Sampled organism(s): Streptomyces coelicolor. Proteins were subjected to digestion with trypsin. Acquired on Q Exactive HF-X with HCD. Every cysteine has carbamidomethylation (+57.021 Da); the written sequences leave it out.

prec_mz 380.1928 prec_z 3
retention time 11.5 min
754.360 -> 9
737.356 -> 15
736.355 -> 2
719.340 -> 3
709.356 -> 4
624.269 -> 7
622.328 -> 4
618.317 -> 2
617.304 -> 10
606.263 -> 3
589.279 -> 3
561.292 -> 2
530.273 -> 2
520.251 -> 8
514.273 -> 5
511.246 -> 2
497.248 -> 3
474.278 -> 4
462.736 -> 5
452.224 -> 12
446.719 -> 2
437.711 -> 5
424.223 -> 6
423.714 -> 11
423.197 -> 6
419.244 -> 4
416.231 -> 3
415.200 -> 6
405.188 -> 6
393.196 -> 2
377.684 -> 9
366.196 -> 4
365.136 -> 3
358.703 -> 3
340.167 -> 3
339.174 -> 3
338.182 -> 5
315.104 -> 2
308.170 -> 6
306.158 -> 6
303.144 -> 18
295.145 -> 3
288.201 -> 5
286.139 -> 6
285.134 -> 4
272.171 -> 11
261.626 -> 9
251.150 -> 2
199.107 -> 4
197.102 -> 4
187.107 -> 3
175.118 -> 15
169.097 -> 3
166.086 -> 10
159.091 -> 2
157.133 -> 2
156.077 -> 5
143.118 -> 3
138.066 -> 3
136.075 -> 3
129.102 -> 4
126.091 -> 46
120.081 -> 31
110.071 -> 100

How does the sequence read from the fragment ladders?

The precursor, m/z 380.1928 with charge state 3+, has neutral mass 1137.557 Da.

y ladder, starting at 19.018 for water plus a proton, read from the C-terminus:
y1 166.086: +147.068 = F
y2 303.144: +137.058 = H
y3 416.231: +113.087 = L/I
y4 530.273: +114.042 = N
y5 617.304: +87.031 = S
y6 754.360: +137.056 = H
Going from the last y ion to the whole peptide (MH+): 384.20 = a gap (residues unknown)

Partial sequence: {384.20}HSNLHF. L is written for L/I.

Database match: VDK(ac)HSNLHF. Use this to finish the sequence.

VDK(ac) weighs 384.201, for the gap of 384.20.
Calculated mass 1137.557 Da; observed 1137.557 Da.

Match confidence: 99%
Marked peaks: 110.071 is immonium H, 126.091 is immonium K(ac)-NH3, 120.081 is immonium F, 303.144 is y2, 452.224 is internal HSNL, 617.304 is y5, 166.086 is y1, 377.684 is y6 2+, 754.360 is y6, 520.251 is y8 2+, 308.170 is internal K(ac)H, 423.197 is internal DK(ac)H, 286.139 is internal DK(ac), 462.736 is y7 2+, 285.134 is y2-H2O, 187.107 is a2, 143.118 is immonium K(ac), 416.231 is y3, 511.246 is y8-H2O 2+, 530.273 is y4, 736.355 is y6-H2O, 251.150 is internal LH